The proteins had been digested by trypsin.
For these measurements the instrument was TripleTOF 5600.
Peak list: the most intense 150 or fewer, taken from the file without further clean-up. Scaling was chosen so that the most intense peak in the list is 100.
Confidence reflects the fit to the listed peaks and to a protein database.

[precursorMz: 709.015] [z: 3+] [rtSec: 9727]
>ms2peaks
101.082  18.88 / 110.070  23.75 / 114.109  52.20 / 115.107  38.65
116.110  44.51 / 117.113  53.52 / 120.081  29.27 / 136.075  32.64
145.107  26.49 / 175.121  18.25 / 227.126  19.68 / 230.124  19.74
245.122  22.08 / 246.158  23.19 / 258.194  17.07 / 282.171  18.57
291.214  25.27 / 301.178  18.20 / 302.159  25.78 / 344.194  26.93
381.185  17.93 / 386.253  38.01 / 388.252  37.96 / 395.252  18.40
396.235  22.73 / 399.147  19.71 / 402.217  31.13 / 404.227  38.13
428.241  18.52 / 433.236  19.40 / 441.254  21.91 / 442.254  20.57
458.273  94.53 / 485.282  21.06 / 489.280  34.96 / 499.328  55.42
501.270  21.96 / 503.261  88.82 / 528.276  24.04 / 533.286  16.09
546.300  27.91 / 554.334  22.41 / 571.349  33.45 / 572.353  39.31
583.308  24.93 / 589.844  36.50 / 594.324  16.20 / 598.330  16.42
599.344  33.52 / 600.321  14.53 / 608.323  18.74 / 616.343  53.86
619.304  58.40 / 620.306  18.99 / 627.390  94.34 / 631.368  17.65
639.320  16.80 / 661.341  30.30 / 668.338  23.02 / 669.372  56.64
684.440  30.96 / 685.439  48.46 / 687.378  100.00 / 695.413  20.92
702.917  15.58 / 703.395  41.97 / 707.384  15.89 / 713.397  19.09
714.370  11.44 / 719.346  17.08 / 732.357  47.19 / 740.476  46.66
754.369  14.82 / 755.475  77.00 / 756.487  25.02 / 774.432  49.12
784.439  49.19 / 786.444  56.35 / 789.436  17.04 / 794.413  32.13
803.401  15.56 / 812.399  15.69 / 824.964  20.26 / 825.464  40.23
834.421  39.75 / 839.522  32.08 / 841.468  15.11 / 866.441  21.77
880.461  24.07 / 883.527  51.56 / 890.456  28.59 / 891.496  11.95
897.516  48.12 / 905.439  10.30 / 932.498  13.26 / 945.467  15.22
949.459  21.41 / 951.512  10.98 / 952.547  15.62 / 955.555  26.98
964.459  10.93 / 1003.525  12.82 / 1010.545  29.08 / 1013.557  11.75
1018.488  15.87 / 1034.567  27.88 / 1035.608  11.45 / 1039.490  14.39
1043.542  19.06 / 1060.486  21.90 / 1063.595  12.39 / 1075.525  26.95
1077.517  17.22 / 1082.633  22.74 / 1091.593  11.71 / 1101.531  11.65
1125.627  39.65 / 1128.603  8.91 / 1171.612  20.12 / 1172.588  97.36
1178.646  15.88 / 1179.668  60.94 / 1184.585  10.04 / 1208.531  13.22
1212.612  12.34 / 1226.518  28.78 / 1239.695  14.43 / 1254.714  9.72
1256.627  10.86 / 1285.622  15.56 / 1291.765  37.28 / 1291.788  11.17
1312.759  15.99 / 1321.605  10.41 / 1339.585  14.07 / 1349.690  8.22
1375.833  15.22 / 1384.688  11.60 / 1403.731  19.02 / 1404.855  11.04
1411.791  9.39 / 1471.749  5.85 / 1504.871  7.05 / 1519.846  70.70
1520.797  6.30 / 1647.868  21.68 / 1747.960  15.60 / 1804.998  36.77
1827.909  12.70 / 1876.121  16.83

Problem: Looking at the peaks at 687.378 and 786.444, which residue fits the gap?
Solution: Taking the difference yields 99.066, in agreement with valine (V), residue mass 99.068.

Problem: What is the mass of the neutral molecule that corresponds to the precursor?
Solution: The calculation (m/z − 1.00728) × 3 returns 2124.023 Da.

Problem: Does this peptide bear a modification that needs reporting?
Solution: Yes, the peptide has an iTRAQ 4-plex tag on the N-terminus and methylthio (MMTS) blocking on C9.

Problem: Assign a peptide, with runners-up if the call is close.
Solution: [iTRAQ4plex]-TAADLAVIC[Methylthio]QDMGLEGTAR [0.99]

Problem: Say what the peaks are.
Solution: [(114.11, "tag reporter"), (115.11, "tag reporter"), (116.11, "tag reporter"), (117.11, "tag reporter"), (175.12, "y1"), (246.16, "b1"), (404.23, "y4"), (503.26, "b4"), (598.33, "b5-H2O"), (616.34, "b5"), (669.37, "b6-H2O"), (687.38, "b6"), (786.44, "b7"), (834.42, "y8"), (949.46, "y9"), (1060.49, "y10-NH3"), (1077.52, "y10"), (1226.52, "y11"), (1339.59, "y12")]

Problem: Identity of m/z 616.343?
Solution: At m/z 616.343: b5, corresponding to the first 5 residues (TAADL), charge 1+.

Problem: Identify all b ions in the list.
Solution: b1, b4, b5, b6 and b7.

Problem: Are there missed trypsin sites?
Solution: It has none.

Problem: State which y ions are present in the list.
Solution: y1, y4, y8, y9, y10, y11 and y12.